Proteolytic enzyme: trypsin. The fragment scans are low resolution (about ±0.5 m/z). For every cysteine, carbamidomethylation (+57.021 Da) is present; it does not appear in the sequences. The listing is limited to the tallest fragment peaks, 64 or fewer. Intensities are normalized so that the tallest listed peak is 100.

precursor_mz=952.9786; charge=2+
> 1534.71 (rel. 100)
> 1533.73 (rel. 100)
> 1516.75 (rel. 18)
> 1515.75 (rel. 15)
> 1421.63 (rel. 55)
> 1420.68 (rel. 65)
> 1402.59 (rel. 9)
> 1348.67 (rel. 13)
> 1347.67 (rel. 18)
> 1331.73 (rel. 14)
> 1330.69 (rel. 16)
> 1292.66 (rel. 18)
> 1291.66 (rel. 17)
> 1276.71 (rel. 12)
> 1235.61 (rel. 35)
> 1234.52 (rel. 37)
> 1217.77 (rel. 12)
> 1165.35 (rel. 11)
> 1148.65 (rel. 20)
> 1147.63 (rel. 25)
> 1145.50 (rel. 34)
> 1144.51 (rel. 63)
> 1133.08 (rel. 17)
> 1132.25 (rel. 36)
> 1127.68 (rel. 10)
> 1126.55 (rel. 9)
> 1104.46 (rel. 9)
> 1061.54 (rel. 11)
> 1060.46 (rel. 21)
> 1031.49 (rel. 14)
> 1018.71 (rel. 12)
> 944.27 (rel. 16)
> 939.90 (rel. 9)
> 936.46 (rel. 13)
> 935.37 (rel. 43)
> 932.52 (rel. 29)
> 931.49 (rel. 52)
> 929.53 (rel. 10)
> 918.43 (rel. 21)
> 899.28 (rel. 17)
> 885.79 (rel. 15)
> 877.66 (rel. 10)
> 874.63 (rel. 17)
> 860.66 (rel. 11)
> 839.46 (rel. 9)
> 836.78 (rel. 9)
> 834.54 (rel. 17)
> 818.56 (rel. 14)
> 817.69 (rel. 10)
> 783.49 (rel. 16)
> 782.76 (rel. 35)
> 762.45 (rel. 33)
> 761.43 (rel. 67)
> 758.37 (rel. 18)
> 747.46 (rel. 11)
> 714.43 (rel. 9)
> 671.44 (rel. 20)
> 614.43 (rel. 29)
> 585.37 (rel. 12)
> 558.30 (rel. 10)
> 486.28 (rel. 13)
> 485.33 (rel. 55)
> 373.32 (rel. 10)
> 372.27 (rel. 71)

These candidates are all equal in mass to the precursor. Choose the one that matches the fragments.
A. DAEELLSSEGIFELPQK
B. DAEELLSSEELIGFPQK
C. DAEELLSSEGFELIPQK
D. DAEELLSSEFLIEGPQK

Pick A, DAEELLSSEGIFELPQK. b and y ions matched: 18 for A, 10 for B, 14 for C and 10 for D.

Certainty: 99%
Identified fragments: b14 M+1 1534.71 | b14 1533.73 | y3 372.27 | y6 761.43 | b13 1420.68 | b11 1144.51 | y4 485.33 | b13 M+1 1421.63 | y8 931.49 | y11 1234.52 | y11 M+1 1235.61 | b11 M+1 1145.50 | y6 M+1 762.45 | y8 M+1 932.52 | y5 614.43 | y10 1147.63 | y9 1060.46 | b6 671.44 | y10 M+1 1148.65 | y12 1347.67 | b7 758.37 | b12 M+1 1292.66 | b12 1291.66 | y7 874.63 | precursor-H2O^2 944.27 | y12-NH3 1330.69 | b14-H2O 1515.75 | y12-NH3 M+1 1331.73 | b10 1031.49 | y4 M+1 486.28 | y12 M+1 1348.67 | y9 M+1 1061.54 | b5 558.30 | y3 M+1 373.32 | b11-H2O 1126.55 | b13-H2O 1402.59